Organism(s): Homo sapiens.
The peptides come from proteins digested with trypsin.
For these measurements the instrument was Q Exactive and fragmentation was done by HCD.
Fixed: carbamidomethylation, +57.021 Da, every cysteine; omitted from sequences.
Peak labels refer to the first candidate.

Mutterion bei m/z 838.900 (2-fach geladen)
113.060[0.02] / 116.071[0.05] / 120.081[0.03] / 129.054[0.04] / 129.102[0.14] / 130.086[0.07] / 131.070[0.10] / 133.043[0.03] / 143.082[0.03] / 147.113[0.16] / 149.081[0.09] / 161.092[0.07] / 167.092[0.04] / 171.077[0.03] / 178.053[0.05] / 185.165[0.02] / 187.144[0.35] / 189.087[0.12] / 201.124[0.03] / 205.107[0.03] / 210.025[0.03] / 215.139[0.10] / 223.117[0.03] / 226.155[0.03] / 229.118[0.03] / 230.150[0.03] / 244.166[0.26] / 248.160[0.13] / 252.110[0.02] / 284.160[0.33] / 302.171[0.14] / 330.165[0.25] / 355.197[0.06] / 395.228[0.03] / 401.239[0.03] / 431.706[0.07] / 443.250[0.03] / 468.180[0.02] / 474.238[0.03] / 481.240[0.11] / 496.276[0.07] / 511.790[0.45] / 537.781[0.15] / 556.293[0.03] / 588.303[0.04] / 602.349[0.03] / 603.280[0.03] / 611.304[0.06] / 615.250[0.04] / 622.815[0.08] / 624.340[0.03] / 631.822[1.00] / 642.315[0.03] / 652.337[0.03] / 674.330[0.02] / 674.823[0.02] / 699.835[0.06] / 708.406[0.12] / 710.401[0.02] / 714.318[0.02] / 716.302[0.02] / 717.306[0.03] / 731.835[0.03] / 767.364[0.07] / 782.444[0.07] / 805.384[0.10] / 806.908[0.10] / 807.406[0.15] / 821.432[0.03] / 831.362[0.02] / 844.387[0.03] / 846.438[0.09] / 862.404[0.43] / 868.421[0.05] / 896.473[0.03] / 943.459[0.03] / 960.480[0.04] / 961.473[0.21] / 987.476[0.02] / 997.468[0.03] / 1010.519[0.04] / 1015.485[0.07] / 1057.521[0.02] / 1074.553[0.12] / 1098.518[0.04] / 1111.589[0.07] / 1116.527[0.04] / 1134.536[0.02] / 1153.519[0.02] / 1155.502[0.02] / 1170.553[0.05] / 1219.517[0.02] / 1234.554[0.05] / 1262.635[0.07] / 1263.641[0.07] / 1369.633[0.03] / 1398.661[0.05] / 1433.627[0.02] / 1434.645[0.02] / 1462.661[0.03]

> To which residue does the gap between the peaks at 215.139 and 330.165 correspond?
The separation is 115.026, consistent with aspartate (D) at residue mass 115.027.

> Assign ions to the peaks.
y1 147.113 | y2 244.166 | y5 602.349 | y7 846.438 | y8 960.480 | y10 1234.554 | y12 1462.661 | y12²⁺ 731.835 | b2 215.139 | b3 330.165 | b4 443.250 | b5 603.280 | b7 831.362 | b12 1433.627 | y1-H2O 129.102 | y1-NH3 130.086 | y2-H2O 226.155 | y3-H2O 355.197 | y7-CH4SO 782.444 | y8-NH3 943.459 | y9-CH4SO 1010.519 | y10-CH4SO 1170.553 | y12-CH4SO 1398.661 | y12-CH4SO²⁺ 699.835 | b12-CH4SO 1369.633 | a2 187.144 | a3 302.171 | precursor-CH4SO²⁺ 806.908 | internal PM(ox)TK 474.238 | imm(C(cam)) 133.043 | precursor-CH4SO²⁺ isotope 807.406

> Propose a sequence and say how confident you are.
TIDLCNNPM(ox)TKEPK
Probability: 0.99
Other candidates: nothing close

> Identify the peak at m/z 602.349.
The m/z 602.349 peak is y5, meaning the last 5 residues (TKEPK), charge 1+.

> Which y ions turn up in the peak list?
y1, y2, y5, y7, y8, y10 and y12.

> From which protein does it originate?
UDP-glucose:glycoprotein glucosyltransferase 1 (UGGT1, Q9NYU2), residues 1489 to 1502.